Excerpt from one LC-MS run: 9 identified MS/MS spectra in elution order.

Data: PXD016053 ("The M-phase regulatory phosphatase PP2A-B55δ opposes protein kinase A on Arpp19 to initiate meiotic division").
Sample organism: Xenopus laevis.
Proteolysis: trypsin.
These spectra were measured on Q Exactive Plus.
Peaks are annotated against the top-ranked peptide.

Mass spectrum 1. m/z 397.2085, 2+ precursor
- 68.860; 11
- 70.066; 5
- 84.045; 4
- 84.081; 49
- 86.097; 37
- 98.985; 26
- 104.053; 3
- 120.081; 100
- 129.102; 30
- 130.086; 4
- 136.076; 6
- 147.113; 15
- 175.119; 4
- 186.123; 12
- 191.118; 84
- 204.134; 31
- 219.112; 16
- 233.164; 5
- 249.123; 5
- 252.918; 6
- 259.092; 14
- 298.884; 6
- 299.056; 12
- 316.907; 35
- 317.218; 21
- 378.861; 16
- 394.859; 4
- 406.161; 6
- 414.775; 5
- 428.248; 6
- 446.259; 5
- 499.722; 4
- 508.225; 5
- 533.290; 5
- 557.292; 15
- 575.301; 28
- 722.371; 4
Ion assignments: 84.045: imm. E-H2O, 84.081: imm. K-NH3, 86.097: imm. L/I, 120.081: imm. F, 129.102: y1-H2O, 130.086: y1-NH3, 147.113: y1, 186.123: y2-H2O, 191.118: a2, 204.134: y2, 219.112: b2, 259.092: EE internal, 317.218: y3, 406.161: FEE internal, 428.248: y4-H2O, 446.259: y4, 557.292: y5-H2O, 575.301: y5, 722.371: y6
Proposed peptides:
  AFEELGK - 99%
Theoretical neutral mass: 792.4018 Da
Backbone bonds with an ion: 6 of 6

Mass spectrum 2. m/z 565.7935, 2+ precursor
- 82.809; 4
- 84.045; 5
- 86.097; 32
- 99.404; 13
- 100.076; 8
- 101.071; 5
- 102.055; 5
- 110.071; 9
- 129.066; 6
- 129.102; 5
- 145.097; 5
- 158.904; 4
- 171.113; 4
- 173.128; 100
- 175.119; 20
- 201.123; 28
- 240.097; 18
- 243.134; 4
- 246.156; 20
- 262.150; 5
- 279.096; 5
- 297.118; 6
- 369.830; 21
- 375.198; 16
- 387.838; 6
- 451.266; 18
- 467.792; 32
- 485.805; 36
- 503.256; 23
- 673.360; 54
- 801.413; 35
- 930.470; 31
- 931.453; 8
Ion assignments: 84.045: imm. E-H2O, 86.097: imm. L/I, 101.071: imm. Q, 102.055: imm. E, 171.113: GL internal, 173.128: a2, 175.119: y1, 201.123: b2, 243.134: LE internal, 246.156: y2, 375.198: y3, 503.256: y4, 673.360: y6, 801.413: y7, 930.470: y8
Proposed peptides:
  SLEQGLQEAR - 99%
Theoretical neutral mass: 1129.5728 Da
Backbone bonds with an ion: 7 of 9

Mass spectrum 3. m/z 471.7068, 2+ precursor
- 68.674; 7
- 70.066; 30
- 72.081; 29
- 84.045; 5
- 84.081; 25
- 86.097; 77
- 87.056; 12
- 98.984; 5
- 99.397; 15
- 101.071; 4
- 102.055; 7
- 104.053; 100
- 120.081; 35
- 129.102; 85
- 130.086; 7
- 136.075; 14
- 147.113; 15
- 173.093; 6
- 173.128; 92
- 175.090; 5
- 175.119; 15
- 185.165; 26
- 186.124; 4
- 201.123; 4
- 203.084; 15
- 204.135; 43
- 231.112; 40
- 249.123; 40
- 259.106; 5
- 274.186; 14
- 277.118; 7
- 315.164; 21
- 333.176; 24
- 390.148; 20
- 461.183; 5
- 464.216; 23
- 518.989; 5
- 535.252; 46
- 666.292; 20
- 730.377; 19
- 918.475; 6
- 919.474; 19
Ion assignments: 84.045: imm. E-H2O, 84.081: imm. K-NH3, 102.055: a1, 104.053: imm. M, 120.081: imm. F, 129.102: y1-H2O, 130.086: y1-NH3, 147.113: y1, 175.090: MA-CO internal, 186.124: y2-H2O, 203.084: MA internal, 204.135: y2, 249.123: a2, 259.106: b2-H2O, 277.118: b2, 315.164: y3-H2O, 333.176: y3, 390.148: b3-H2O, 461.183: b4-H2O, 464.216: y4, 535.252: y5, 666.292: y6
Proposed peptides:
  EFMAMEGK - 99%
Theoretical neutral mass: 941.3987 Da
Backbone bonds with an ion: 6 of 7

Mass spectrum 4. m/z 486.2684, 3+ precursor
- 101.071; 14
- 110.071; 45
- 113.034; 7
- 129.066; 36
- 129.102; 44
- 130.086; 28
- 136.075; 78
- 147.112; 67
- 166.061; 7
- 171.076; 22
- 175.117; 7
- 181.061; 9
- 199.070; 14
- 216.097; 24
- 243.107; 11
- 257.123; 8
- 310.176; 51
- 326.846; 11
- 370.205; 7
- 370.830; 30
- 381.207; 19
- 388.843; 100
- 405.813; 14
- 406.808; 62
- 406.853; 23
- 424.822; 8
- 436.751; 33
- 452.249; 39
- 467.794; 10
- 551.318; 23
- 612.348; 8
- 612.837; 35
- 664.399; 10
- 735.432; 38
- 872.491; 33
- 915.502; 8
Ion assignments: 101.071: imm. Q, 110.071: imm. H, 129.102: y1-H2O, 130.086: y1-NH3, 136.075: imm. Y, 147.112: y1, 199.070: b2-NH3, 216.097: b2, 243.107: NQ internal, 257.123: QQ internal, 310.176: y2, 370.205: QQI internal, 381.207: y3, 436.751: y8^2, 452.249: y4, 551.318: y5, 612.837: y11-NH3^2, 664.399: y6, 735.432: y7, 872.491: y8
Proposed peptides:
  TNQQIHALVAAYK - 99%
Theoretical neutral mass: 1455.7834 Da
Backbone bonds with an ion: 9 of 12

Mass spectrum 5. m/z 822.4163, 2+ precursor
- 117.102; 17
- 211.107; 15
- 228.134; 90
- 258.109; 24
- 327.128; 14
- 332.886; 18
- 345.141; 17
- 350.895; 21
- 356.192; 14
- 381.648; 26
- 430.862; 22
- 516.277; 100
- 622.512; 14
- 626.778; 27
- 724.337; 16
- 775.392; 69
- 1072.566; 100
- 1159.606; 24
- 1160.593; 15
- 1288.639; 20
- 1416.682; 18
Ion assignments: 211.107: b2-NH3, 228.134: b2, 258.109: QE internal, 327.128: QES-H2O internal, 345.141: QES internal, 356.192: b3, 516.277: y5, 775.392: y8, 1072.566: y11, 1159.606: y12, 1288.639: y13, 1416.682: y14
Proposed peptides:
  VQQESPSISTAPQGSK - 90%
Theoretical neutral mass: 1642.8162 Da
Backbone bonds with an ion: 6 of 15
From protein: Pyrroline-5-carboxylate reductase (pycr1.L, Q6INR2)

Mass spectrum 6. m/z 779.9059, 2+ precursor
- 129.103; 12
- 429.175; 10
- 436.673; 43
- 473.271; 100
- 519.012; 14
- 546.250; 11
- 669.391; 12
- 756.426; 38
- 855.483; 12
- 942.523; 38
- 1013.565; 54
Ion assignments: 129.103: y1-H2O, 429.175: b5-H2O, 473.271: y5, 546.250: b6, 669.391: y7, 756.426: y8, 855.483: y9, 942.523: y10, 1013.565: y11
Proposed peptides:
  SGSTNVASVSPVPAGTK - 90%
Theoretical neutral mass: 1557.7999 Da
Backbone bonds with an ion: 6 of 16

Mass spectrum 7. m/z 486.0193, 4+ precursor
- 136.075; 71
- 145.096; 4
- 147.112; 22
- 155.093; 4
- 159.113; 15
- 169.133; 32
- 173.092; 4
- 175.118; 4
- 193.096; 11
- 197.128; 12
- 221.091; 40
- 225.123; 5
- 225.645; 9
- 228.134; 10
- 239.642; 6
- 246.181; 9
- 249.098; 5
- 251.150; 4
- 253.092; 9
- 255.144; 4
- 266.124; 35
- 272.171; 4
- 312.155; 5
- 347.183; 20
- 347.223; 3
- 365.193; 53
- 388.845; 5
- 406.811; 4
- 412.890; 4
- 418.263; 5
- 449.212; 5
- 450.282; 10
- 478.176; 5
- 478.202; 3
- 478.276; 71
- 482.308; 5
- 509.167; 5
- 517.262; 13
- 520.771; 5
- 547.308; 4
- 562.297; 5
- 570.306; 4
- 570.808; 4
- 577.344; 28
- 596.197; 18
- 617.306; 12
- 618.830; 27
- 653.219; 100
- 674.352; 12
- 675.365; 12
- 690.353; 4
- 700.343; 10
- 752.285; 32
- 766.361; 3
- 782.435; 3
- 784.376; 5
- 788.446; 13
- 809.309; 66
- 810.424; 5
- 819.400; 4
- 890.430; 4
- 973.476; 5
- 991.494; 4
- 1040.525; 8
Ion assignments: 147.112: y1, 239.642: b4^2, 246.181: y2, 249.098: b2-NH3, 266.124: b2, 312.155: PVD internal, 347.183: b3-H2O, 365.193: b3, 412.890: y11^3, 418.263: y4, 449.212: PVDH internal, 450.282: a4, 478.276: b4, 520.771: y9^2, 547.308: y5, 562.297: PVDHL internal, 570.306: y10^2, 570.808: y10^2 13C, 577.344: b5, 618.830: y11^2, 674.352: y12-NH3^2, 675.365: y6, 690.353: PVDHLQ internal, 788.446: y7, 1040.525: y9
Proposed peptides:
  HQVIVQPVDHLQEATVK - 99%
Theoretical neutral mass: 1940.0480 Da
Backbone bonds with an ion: 13 of 16
From protein: MGC86492 protein (XB5768883.L, Q66IN5)

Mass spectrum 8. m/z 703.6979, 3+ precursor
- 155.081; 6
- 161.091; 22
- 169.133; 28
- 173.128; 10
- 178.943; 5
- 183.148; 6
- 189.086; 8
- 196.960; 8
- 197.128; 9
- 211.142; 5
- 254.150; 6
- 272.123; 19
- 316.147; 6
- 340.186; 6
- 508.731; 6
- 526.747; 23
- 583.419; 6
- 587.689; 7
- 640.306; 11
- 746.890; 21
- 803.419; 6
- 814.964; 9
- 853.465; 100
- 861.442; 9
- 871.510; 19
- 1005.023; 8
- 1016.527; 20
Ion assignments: 161.091: a2, 183.148: LP-CO internal, 189.086: b2, 211.142: LP internal, 272.123: b3-H2O, 316.147: TVD internal, 340.186: PIE internal, 640.306: PIEHY internal, 746.890: y12^2, 803.419: y13^2, 853.465: y7, 1016.527: y8
Proposed peptides:
  TSTVDLPIEHYPPWQIGR - 90%
Theoretical neutral mass: 2108.0691 Da
Backbone bonds with an ion: 5 of 17
From protein: Heat shock 70 kDa protein 4 (hspa4.L, A0A1L8GXI4)

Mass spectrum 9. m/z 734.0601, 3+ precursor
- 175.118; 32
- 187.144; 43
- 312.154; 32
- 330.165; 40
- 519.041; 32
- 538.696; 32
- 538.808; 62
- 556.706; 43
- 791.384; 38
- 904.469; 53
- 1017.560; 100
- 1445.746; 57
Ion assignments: 175.118: y1, 187.144: a2, 312.154: b3-H2O, 330.165: b3, 791.384: y6, 904.469: y7, 1017.560: y8, 1445.746: y11
Proposed peptides:
  LTDLQALWNQLIEETEKR - 90%
Theoretical neutral mass: 2199.1535 Da
Backbone bonds with an ion: 6 of 17